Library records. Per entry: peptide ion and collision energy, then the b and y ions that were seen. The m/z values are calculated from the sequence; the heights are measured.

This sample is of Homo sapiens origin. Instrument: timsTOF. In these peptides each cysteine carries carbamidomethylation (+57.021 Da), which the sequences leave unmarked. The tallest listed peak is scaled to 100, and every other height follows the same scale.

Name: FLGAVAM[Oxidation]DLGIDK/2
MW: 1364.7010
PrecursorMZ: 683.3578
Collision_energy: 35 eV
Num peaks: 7
389.218 51 b4
432.245 100 y4
488.287 24 b5
706.359 76 b7
821.386 33 b8
878.429 77 y8
977.497 54 y9

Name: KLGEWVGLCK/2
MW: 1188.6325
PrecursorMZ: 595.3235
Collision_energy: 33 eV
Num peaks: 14
242.186 26 b2
307.143 100 y2
420.228 37 y3
477.249 67 y4
576.317 72 y5
614.330 9 b5
713.398 15 b6
762.397 34 y6
770.420 30 b7
883.504 25 b8
891.439 21 y7
948.461 45 y8
1043.534 16 b9
1061.545 34 y9

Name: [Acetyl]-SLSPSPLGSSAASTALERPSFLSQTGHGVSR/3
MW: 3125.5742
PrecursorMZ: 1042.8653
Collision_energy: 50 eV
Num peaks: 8
713.369 65 y7
885.966 76 y16++
926.476 55 b19++
955.473 83 b10
1015.524 100 y19++
1043.526 58 b21++
1086.561 59 y21++
1173.594 89 y23++

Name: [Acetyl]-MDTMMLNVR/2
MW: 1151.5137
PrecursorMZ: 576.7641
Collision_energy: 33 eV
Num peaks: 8
388.230 38 y3
390.133 48 b3
501.314 87 y4
521.173 72 b4
632.355 100 y5
763.395 71 y6
864.443 46 y7
979.470 75 y8

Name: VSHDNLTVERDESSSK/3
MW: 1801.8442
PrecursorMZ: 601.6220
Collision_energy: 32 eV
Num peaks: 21
269.129 36 y5++
439.194 56 b4
537.251 31 y5
553.237 54 b5
569.273 100 y10++
576.294 75 b10++
625.815 58 y11++
633.807 40 b11++
652.278 12 y6
666.321 16 b6
682.836 65 y12++
740.350 65 y13++
741.845 97 b13++
808.380 47 y7
808.879 47 y14++
852.395 34 y15++
866.437 6 b8
937.422 41 y8
1036.491 10 y9
1137.538 32 y10
1250.622 16 y11

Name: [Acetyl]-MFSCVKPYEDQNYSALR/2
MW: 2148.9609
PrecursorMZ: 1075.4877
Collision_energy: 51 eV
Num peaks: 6
408.159 12 b3
568.189 100 b4
609.336 41 y5
892.406 39 b7
1355.623 70 y11
1483.718 29 y12

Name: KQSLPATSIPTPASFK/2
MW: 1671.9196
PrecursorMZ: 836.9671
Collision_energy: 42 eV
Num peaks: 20
257.161 20 b2
344.193 26 b3
381.213 19 y3
452.250 23 y4
457.277 100 b4
549.303 31 y5
625.367 18 b6
650.351 14 y6
726.414 19 b7
747.404 27 y7
813.446 24 b8
860.488 12 y8
926.531 23 b9
947.520 6 y9
1119.604 20 y11
1124.631 18 b11
1216.657 7 y12
1329.741 6 y13
1416.773 3 y14
1544.832 10 y15

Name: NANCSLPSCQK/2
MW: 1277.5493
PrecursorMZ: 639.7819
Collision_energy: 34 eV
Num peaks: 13
275.171 16 y2
300.130 4 b3
435.202 78 y3
460.161 10 b4
522.234 44 y4
547.193 23 b5
619.287 100 y5
660.277 35 b6
732.371 30 y6
819.403 21 y7
979.434 24 y8
1093.476 21 y9
1132.451 21 b10

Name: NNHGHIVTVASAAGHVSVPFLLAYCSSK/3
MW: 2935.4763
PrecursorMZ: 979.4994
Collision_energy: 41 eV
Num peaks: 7
423.173 53 b4
673.316 48 b6
715.308 100 y6
876.450 81 b18++
998.511 65 b20++
1185.597 23 y10
1371.698 44 y12